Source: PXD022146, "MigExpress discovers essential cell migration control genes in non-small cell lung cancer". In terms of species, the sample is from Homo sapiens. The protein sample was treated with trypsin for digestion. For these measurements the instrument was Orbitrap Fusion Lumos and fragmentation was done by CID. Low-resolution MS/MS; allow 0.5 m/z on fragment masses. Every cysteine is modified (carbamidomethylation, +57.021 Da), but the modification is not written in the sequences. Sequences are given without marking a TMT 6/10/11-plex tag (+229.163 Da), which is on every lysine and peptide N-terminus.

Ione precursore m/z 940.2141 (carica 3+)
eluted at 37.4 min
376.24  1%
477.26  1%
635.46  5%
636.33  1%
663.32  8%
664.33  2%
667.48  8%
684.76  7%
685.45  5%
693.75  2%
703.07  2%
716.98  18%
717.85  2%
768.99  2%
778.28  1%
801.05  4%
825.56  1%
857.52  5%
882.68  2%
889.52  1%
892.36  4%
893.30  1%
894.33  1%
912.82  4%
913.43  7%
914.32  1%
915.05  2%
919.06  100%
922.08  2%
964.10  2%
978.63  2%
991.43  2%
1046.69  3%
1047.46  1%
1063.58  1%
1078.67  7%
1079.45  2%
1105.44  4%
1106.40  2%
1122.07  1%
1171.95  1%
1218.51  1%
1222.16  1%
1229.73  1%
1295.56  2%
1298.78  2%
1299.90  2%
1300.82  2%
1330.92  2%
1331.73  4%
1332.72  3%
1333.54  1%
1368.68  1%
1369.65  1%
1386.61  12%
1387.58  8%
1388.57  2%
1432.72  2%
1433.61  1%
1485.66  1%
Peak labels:
- 663.32: y4
- 892.36: y6 +ND
- 1105.44: y8 +NV
- 1386.61: y11 +PAI
- 922.08: y13^2 +KV
- 667.48: b8^2
- 716.98: b9^2 +V
- 801.05: b11^2 +PA
- 857.52: b12^2 +I
- 964.10: b14^2 +NV
- 1078.67: b16^2 +ND
- 664.33: y4 iso1
- 893.30: y6 iso1
- 1106.40: y8 iso1
- 1387.58: y11 iso1
Leading candidate: MM[+15.9949]ANGILKVPAINVNDSVTK 0.85 or M[+15.9949]MANGILKVPAINVNDSVTK 0.10
Positional isomers that this scan does not fully resolve.
Chemical formula: C115[13C]12H219N28[15N]3O35S2 | Matched intensity: 31% | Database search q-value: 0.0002 | Protein match: Adenosylhomocysteinase (AHCY, P23526) | Protein's organism: Homo sapiens | Measured neutral mass: 2817.620 Da | Residues whose order the peaks leave open: M1-L7, P10-A11, N13-V14, N15-D16, S17-K20